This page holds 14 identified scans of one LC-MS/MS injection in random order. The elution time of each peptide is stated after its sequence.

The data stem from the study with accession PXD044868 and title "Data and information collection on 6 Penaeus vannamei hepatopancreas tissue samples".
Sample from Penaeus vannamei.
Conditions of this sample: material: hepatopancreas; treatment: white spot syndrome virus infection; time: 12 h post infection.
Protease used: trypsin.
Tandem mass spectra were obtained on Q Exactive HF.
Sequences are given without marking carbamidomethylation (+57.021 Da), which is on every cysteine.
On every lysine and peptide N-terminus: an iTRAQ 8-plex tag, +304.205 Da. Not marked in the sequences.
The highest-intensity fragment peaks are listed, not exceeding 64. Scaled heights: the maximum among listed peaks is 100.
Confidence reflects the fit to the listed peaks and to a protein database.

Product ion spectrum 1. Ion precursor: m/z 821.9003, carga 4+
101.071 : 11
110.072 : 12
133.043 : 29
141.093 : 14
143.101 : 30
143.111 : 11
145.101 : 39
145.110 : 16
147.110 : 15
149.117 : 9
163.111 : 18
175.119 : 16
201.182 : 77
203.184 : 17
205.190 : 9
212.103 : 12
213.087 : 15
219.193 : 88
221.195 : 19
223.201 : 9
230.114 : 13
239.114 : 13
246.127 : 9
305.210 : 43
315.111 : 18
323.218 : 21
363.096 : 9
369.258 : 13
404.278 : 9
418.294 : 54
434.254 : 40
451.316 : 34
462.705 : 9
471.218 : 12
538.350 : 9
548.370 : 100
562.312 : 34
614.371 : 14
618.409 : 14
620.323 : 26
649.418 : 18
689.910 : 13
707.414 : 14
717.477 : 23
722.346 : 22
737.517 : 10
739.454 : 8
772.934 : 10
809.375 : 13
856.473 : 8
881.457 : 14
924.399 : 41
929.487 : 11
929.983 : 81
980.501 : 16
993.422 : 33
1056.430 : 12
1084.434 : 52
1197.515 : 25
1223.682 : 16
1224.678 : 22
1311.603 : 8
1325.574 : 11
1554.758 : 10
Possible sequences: {"EQCSDCIQTPGCMWCSKPK": 0.99}
Labelled peaks:
548.370  y2
929.983  y10++
1084.434  b6
305.210  whole tag
924.399  b5
434.254  b1
451.316  y1
562.312  b2
133.043  imm C(cam)
620.323  y10+++
1197.515  b7
722.346  b3
315.111  int PGC
980.501  y11++
614.371  y5++
881.457  y9++
707.414  y6++
809.375  b4
1056.430  a6
1325.574  b8
101.071  imm Q
772.934  y7++
363.096  int CSD
Retention time: 34.8 min

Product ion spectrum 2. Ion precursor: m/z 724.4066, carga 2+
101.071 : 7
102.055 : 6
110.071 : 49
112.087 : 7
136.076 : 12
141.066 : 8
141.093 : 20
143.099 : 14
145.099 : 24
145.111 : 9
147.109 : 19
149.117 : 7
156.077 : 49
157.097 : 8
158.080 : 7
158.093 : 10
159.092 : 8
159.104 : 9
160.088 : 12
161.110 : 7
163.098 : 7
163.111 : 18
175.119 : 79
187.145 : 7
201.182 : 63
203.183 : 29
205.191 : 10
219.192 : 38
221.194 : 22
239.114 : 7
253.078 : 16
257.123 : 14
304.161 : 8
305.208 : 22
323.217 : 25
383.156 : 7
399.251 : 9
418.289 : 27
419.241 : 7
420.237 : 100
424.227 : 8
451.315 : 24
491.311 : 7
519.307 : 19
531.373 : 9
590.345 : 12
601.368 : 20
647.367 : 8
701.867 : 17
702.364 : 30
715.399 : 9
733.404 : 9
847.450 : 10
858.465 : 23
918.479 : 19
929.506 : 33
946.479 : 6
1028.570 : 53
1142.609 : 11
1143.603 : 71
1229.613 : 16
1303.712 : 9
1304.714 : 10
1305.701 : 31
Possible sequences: {"DVAGAEALLER": 0.99}
Labelled peaks:
420.237  b1
175.119  y1
1028.570  y10
929.506  y9
858.465  y8
601.368  y5
519.307  b2
918.479  b7
590.345  b3
847.450  b6
158.093  y1-NH3
715.399  parent-H2O++
647.367  b4
304.161  y2
491.311  a2
112.087  imm R-NH3
102.055  imm E
Retention time: 43.1 min

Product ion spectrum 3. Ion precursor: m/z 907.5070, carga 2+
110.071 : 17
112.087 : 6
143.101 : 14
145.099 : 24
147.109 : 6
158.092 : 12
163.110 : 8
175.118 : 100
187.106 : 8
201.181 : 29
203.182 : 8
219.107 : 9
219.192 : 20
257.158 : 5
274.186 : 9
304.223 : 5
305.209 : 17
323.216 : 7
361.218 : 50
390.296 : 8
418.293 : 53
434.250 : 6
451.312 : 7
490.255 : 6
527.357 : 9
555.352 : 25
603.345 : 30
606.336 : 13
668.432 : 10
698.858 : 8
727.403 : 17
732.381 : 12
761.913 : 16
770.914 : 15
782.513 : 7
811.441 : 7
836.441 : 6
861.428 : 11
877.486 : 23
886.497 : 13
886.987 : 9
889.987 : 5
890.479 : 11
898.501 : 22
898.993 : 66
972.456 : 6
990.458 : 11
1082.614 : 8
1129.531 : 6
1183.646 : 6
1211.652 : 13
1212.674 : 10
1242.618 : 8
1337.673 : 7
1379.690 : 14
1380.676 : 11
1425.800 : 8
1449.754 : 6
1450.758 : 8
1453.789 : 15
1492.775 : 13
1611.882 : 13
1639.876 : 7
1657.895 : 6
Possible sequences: {"LHIREEELESVR": 0.99}
Labelled peaks:
175.118  y1
898.993  parent-NH3++
418.293  b1
361.218  y3
603.345  y5
555.352  b2
898.501  parent-H2O++
305.209  whole tag
727.403  b9++
110.071  imm H
761.913  b10-H2O++
1453.789  b9
770.914  b10++
1379.690  y11-NH3
1611.882  a11
606.336  b7++
1211.652  b7
158.092  y1-NH3
732.381  y6
861.428  y7
990.458  y8
668.432  b3
527.357  a2
274.186  y2
1082.614  b6
1242.618  y10-NH3
698.858  y11++
390.296  a1
187.106  int SV
1425.800  a9
811.441  b11-H2O++
1639.876  b11
972.456  y8-H2O
112.087  imm R-NH3
490.255  y4
1129.531  y9-NH3
257.158  y2-NH3
Retention time: 32.1 min

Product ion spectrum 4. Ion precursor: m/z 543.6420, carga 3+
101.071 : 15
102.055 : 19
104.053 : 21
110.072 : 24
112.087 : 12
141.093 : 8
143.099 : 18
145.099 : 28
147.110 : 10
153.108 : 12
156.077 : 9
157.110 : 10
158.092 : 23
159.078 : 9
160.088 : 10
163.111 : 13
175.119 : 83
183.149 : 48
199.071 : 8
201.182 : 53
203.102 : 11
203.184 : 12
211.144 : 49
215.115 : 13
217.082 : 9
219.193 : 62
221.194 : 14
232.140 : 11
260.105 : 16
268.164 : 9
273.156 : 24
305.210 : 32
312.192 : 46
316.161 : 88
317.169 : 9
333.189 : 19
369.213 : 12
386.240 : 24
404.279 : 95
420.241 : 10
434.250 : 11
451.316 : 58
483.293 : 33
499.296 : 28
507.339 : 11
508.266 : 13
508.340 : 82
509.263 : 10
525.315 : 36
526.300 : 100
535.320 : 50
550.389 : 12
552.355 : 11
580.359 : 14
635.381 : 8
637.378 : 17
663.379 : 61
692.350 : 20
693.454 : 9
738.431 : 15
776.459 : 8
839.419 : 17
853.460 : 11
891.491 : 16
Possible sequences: {"VMQLDTEGK": 0.99}
Labelled peaks:
404.279  b1
508.340  y2
663.379  b3
451.316  y1
535.320  b2
305.210  whole tag
104.053  imm M
102.055  imm E
637.378  y3
891.491  b5
101.071  imm Q
738.431  y4
853.460  y5
635.381  a3
776.459  b4
Retention time: 34.7 min

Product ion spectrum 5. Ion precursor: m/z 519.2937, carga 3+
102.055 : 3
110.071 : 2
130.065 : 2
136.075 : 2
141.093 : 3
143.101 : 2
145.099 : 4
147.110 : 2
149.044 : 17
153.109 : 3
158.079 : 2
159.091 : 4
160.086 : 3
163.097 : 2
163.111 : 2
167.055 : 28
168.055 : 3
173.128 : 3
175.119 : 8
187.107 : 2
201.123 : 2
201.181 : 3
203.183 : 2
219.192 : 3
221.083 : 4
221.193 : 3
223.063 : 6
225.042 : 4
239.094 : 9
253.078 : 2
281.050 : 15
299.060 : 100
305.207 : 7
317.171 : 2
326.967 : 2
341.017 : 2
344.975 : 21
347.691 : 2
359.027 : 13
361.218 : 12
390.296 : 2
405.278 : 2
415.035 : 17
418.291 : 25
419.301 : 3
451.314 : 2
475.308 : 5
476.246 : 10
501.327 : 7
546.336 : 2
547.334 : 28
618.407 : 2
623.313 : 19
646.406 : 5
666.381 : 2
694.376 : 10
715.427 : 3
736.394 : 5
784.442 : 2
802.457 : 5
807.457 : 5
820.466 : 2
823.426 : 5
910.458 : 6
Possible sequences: {"LEVSSLFDSVR": 0.99}
Labelled peaks:
547.334  b2
418.291  b1
623.313  y5
361.218  y3
476.246  y4
175.119  y1
910.458  y8
823.426  y7
802.457  b5-H2O
736.394  y6
646.406  b3
102.055  imm E
715.427  b4-H2O
820.466  b5
390.296  a1
618.407  a3
Retention time: 53.2 min

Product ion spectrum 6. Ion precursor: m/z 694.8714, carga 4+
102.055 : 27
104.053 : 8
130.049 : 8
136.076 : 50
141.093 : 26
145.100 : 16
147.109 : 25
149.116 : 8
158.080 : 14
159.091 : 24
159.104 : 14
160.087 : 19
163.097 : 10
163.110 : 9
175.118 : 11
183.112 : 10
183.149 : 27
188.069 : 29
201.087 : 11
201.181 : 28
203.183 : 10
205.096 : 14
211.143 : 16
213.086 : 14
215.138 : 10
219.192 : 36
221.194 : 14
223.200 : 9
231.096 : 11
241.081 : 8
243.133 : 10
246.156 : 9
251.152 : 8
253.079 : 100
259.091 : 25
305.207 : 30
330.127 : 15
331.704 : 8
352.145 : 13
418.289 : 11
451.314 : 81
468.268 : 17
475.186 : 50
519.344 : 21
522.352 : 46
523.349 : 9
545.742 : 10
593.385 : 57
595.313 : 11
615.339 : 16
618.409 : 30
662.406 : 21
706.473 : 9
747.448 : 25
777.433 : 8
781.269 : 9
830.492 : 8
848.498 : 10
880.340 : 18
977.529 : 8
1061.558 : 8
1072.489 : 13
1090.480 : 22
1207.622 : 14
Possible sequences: {"TLVETETELEEAEEYLAAK": 0.99}
Labelled peaks:
451.314  y1
593.385  y3
136.076  imm Y
522.352  y2
618.409  b3
102.055  imm E
747.448  b4
519.344  b2
330.127  int EEA
1207.622  b8
848.498  b5
706.473  y4
830.492  b5-H2O
977.529  b6
Retention time: 56.0 min

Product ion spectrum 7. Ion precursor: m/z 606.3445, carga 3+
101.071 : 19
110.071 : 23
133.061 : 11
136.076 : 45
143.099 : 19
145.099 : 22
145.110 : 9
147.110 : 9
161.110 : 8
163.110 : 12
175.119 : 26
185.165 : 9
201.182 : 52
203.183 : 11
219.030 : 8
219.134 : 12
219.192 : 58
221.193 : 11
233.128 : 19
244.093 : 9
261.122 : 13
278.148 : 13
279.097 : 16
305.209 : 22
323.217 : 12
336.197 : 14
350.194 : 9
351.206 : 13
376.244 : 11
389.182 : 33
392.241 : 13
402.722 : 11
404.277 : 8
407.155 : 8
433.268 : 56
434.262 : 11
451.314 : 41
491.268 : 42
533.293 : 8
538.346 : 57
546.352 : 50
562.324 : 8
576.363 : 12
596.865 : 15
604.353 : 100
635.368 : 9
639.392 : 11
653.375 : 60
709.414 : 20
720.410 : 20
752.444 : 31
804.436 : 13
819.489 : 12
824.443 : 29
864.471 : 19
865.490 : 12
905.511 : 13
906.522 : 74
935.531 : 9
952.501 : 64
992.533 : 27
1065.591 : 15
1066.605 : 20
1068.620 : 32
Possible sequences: {"QIYDQLVDSK": 0.99}
Labelled peaks:
952.501  b5
653.375  y3
538.346  y2
433.268  b1
546.352  b2
136.076  imm Y
451.314  y1
752.444  y4
824.443  b4
305.209  whole tag
709.414  b3
101.071  imm Q
1065.591  b6
635.368  y3-H2O
407.155  int YDQ
Retention time: 41.2 min

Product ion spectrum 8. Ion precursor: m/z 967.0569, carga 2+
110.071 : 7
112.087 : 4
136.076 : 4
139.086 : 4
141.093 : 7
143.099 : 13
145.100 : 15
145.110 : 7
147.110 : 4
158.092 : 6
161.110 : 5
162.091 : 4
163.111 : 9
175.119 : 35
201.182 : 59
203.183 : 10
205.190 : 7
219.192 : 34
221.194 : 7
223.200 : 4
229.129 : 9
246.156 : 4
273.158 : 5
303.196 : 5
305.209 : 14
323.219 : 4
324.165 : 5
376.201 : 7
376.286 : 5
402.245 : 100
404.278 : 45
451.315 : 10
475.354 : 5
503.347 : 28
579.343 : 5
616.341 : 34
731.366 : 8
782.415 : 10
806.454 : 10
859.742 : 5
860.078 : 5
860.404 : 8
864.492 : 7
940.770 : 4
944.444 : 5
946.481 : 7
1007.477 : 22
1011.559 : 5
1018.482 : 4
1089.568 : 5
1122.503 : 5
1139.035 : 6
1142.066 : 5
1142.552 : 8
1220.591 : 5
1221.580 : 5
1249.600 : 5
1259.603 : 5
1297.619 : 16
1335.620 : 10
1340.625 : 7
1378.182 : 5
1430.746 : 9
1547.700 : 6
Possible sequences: {"VVPIMGPEPEEK": 0.90}
Labelled peaks:
404.278  b1
503.347  b2
305.209  whole tag
806.454  y4
451.315  y1
1430.746  y10
376.286  a1
1089.568  y7
1220.591  y8
475.354  a2
Retention time: 40.2 min

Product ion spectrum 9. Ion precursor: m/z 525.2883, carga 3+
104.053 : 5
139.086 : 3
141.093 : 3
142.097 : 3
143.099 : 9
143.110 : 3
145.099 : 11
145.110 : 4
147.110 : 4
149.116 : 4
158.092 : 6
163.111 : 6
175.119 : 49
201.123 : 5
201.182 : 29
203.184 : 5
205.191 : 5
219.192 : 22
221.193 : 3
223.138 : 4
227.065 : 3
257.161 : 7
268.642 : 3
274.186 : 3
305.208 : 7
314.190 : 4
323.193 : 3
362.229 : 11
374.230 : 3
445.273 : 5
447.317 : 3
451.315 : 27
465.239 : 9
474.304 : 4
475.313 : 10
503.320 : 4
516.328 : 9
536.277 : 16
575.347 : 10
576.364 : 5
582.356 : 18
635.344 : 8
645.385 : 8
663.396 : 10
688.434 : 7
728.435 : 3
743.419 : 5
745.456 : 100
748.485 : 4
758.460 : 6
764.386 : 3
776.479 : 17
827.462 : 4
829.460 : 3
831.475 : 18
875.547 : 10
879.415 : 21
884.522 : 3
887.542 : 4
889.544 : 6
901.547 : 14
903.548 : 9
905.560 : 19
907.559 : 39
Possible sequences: {"CAVEDIMK": 0.99}
Labelled peaks:
451.315  y1
879.415  b5
582.356  y2
536.277  b2
465.239  b1
635.344  b3
305.208  whole tag
104.053  imm M
764.386  b4
Probably mixed in: GLTSLVR [z=2] - y1 175.119, y2 274.186, b2 475.313, y5 575.347, b3 576.364, b4 663.396, y6 688.434, b5 776.479, b6 875.547
Retention time: 36.1 min

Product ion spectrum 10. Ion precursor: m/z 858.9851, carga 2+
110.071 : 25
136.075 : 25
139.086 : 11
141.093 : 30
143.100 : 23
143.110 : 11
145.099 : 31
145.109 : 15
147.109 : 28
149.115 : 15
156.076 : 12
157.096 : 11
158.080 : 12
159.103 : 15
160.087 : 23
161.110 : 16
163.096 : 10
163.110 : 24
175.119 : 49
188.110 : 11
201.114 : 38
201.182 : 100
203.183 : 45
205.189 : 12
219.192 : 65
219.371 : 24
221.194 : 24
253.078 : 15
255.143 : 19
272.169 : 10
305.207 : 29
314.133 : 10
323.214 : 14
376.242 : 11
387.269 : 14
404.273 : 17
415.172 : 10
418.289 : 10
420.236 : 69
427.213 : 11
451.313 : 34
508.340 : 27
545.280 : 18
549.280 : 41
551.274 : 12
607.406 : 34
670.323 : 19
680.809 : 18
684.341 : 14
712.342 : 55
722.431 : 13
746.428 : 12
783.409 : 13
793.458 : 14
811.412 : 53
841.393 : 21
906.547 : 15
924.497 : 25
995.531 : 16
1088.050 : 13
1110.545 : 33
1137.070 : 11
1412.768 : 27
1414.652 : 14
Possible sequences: {"DEYVLADVGK": 0.99}
Labelled peaks:
420.236  b1
712.342  b3
811.412  b4
549.280  b2
451.313  y1
607.406  y3
1110.545  b7
508.340  y2
924.497  b5
136.075  imm Y
995.531  b6
906.547  y6
793.458  y5
684.341  a3
722.431  y4
Retention time: 40.1 min

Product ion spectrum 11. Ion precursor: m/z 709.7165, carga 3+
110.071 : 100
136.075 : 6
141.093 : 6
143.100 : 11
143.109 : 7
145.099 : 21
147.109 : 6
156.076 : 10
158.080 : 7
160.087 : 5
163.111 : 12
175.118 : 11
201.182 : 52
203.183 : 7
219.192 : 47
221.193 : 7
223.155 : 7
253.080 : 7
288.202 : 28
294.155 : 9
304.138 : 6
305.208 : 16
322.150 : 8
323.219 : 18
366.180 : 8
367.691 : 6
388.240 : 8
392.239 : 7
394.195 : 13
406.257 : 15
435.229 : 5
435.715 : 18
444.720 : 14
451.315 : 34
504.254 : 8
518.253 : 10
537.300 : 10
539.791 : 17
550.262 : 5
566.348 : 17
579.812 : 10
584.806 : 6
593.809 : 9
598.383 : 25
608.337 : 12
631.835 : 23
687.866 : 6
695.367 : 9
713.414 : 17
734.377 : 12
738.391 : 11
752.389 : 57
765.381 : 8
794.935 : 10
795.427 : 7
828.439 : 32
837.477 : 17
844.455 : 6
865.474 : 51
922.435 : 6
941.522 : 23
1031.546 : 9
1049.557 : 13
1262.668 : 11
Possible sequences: {"TMASGIPSHLDDFK": 0.99}
Labelled peaks:
110.071  imm H
752.389  b5
865.474  b6
451.315  y1
828.439  y4
598.383  y2
631.835  y8++
941.522  y5
539.791  y6++
713.414  y3
837.477  a6
406.257  b1
1049.557  b8
734.377  b5-H2O
608.337  b3
1262.668  y8
537.300  b2
593.809  b9++
695.367  b4
1031.546  b8-H2O
765.381  b12++
322.150  int PSH
304.138  int PSH-H2O
584.806  b9-H2O++
550.262  int PSHLD
Retention time: 40.3 min

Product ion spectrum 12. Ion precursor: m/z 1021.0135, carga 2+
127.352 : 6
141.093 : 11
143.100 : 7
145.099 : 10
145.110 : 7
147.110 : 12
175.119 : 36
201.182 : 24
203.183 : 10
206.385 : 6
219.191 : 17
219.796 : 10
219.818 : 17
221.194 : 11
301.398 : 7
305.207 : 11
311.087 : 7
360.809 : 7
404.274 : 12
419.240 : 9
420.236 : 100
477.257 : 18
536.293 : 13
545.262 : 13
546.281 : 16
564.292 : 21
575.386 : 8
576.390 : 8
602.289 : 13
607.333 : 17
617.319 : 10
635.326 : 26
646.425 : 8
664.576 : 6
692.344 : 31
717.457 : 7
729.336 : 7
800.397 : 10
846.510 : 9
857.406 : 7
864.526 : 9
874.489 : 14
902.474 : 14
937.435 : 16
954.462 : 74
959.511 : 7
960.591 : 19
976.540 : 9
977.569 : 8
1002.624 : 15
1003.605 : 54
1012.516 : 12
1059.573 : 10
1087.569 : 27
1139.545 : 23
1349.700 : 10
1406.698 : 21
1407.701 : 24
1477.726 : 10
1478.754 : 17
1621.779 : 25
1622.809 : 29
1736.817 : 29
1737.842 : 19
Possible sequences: {"DGSAGPIGQPGPTGPSGER": 0.99}
Labelled peaks:
420.236  b1
954.462  y10
175.119  y1
692.344  b5
1087.569  b9
635.326  b4
1621.779  y18
1407.701  y15 13C
1139.545  y12
1406.698  y15
564.292  b3
1737.842  b17
477.257  b2
607.333  a4
1478.754  b14-H2O
937.435  y10-NH3
546.281  b3-H2O
874.489  a7
902.474  b7
602.289  y6
545.262  y5
536.293  a3
1012.516  parent-NH3++
800.397  y8
1477.726  y16
1349.700  y14
1059.573  a9
617.319  b4-H2O
857.406  y9
959.511  b8
Retention time: 25.2 min

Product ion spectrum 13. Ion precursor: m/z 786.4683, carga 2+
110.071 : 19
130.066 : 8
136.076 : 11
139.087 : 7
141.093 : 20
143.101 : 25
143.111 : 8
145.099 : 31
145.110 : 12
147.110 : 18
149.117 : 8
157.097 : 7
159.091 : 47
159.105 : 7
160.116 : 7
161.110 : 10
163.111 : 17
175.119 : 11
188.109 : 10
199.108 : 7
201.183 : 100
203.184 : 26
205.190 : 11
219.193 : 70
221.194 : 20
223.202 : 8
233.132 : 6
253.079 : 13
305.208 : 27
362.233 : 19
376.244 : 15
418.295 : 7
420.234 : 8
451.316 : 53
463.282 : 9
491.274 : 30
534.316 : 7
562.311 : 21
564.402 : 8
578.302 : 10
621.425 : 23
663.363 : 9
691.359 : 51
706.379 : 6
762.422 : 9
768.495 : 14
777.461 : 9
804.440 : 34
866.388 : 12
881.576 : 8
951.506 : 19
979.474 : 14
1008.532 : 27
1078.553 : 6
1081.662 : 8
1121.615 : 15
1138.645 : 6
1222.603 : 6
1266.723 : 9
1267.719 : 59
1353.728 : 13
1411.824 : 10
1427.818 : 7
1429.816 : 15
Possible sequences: {"GEAELFGLK": 0.99}
Labelled peaks:
451.316  y1
691.359  b4
804.440  b5
491.274  b2
1008.532  b7
621.425  y3
562.311  b3
951.506  b6
362.233  b1
376.244  y4-NH3++
1121.615  b8
768.495  y4
663.363  a4
777.461  parent-H2O++
463.282  a2
881.576  y5
564.402  y2
1081.662  y7
534.316  a3
Retention time: 44.1 min

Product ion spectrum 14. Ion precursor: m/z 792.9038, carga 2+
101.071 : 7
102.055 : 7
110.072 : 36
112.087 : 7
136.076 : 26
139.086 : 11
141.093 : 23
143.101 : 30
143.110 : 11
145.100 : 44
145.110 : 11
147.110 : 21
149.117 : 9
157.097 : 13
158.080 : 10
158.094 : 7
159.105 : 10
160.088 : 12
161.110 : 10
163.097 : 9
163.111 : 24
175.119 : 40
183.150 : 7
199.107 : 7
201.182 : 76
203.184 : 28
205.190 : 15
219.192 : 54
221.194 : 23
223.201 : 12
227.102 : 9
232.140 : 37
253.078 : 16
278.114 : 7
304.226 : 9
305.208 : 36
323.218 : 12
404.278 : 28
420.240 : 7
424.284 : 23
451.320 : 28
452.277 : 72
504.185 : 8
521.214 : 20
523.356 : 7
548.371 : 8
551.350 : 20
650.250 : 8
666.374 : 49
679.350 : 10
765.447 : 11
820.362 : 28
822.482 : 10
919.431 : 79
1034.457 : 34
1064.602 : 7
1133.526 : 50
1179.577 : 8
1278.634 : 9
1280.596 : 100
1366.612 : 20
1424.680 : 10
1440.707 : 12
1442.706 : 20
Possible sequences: {"FVDVGLECEGR": 0.99}
Labelled peaks:
919.431  y8
452.277  b1
1133.526  y10
666.374  b3
175.119  y1
232.140  y2
1034.457  y9
820.362  y7
424.284  a1
521.214  y4
551.350  b2
765.447  b4
504.185  y4-NH3
1064.602  b7
158.094  y1-NH3
523.356  a2
102.055  imm E
112.087  imm R-NH3
Retention time: 42.4 min